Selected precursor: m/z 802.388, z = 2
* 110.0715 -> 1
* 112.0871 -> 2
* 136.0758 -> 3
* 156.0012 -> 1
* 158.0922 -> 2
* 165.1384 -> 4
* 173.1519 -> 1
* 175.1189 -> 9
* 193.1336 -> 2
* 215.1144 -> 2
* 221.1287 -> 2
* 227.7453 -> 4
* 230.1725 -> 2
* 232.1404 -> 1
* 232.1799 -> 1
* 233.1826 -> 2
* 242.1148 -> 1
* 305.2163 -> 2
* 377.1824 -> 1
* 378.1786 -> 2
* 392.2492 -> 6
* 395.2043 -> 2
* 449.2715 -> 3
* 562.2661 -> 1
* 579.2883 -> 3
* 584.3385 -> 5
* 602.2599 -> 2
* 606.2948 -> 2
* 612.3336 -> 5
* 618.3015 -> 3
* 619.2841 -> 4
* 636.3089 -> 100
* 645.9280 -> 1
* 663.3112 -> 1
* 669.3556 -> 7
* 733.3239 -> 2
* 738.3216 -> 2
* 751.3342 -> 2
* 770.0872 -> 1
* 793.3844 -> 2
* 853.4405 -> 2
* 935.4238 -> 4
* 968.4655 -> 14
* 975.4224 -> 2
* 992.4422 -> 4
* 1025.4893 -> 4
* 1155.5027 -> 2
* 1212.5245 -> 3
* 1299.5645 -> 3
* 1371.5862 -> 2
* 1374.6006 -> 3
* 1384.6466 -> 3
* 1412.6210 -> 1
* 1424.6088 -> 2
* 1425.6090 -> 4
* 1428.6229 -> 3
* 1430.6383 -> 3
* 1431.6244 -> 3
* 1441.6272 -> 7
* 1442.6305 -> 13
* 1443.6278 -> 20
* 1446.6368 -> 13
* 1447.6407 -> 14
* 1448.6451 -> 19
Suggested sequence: (tmtpro)-SGYGPSDGPSYGR, 99%
Calculated mass: 1602.7599 Da | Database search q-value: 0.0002 | Protein match: BAG family molecular chaperone regulator 4 (BAG4, O95429) | Neutral mass: 1602.761 Da | Residues whose order the peaks leave open: P5-S6, P9-S10
Peak labels:
* 110.0715 -> 1 [?]
* 112.0871 -> 2 [immonium R-NH3]
* 136.0758 -> 3 [immonium Y]
* 156.0012 -> 1 [?]
* 158.0922 -> 2 [y1-NH3]
* 165.1384 -> 4 [?]
* 173.1519 -> 1 [?]
* 175.1189 -> 9 [y1]
* 193.1336 -> 2 [?]
* 215.1144 -> 2 [y2-NH3]
* 221.1287 -> 2 [?]
* 227.7453 -> 4 [?]
* 230.1725 -> 2 [?]
* 232.1404 -> 1 [y2]
* 232.1799 -> 1 [?]
* 233.1826 -> 2 [?]
* 242.1148 -> 1 [internal GPS]
* 305.2163 -> 2 [intact tag]
* 377.1824 -> 1 [?]
* 378.1786 -> 2 [y3-NH3]
* 392.2492 -> 6 [b1]
* 395.2043 -> 2 [y3]
* 449.2715 -> 3 [b2]
* 562.2661 -> 1 [y5-NH3]
* 579.2883 -> 3 [y5]
* 584.3385 -> 5 [a3]
* 602.2599 -> 2 [?]
* 606.2948 -> 2 [?]
* 612.3336 -> 5 [b3]
* 618.3015 -> 3 [y6-H2O]
* 619.2841 -> 4 [y6-NH3]
* 636.3089 -> 100 [y6]
* 645.9280 -> 1 [?]
* 663.3112 -> 1 [?]
* 669.3556 -> 7 [b4]
* 733.3239 -> 2 [y7-H2O]
* 738.3216 -> 2 [?]
* 751.3342 -> 2 [y7]
* 770.0872 -> 1 [?]
* 793.3844 -> 2 [precursor-H2O^2]
* 853.4405 -> 2 [b6]
* 935.4238 -> 4 [y9]
* 968.4655 -> 14 [b7]
* 975.4224 -> 2 [y10-NH3]
* 992.4422 -> 4 [y10]
* 1025.4893 -> 4 [b8]
* 1155.5027 -> 2 [y11]
* 1212.5245 -> 3 [y12]
* 1299.5645 -> 3 [?]
* 1371.5862 -> 2 [?]
* 1374.6006 -> 3 [?]
* 1384.6466 -> 3 [?]
* 1412.6210 -> 1 [?]
* 1424.6088 -> 2 [?]
* 1425.6090 -> 4 [?]
* 1428.6229 -> 3 [?]
* 1430.6383 -> 3 [?]
* 1431.6244 -> 3 [?]
* 1441.6272 -> 7 [?]
* 1442.6305 -> 13 [?]
* 1443.6278 -> 20 [?]
* 1446.6368 -> 13 [?]
* 1447.6407 -> 14 [?]
* 1448.6451 -> 19 [?]

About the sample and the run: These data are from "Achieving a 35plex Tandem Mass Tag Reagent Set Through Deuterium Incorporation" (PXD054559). Organism: Homo sapiens. The sample: material: cells. The digesting enzyme was trypsin. Acquired with HCD fragmentation.